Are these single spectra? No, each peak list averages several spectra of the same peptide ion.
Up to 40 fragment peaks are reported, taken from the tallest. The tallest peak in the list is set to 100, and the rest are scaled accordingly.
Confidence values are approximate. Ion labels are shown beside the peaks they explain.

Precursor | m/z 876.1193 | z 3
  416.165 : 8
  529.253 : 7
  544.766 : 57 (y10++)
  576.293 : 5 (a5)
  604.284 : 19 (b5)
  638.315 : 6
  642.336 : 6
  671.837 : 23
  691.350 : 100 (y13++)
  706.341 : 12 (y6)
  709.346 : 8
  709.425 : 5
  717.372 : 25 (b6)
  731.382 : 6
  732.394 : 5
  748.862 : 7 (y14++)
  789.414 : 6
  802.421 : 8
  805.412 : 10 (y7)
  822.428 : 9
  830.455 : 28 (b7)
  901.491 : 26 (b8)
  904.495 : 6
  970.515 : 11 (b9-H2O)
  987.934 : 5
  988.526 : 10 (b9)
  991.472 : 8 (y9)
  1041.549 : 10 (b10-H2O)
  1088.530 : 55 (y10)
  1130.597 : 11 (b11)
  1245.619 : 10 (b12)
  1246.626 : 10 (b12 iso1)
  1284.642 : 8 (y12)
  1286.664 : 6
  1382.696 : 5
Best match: VVEEFLLASAADPPVPGEVAELMSR
Confidence: 99%
Modified residues: none
Theoretical neutral mass: 2625.3360 Da
Backbone bonds with an ion: 12 of 24
Residues whose order the peaks leave open: V1-F5, P14-V15, G17-E18, A20-R25

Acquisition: The sample material stems from Zea mays. Peptides were fragmented with CID.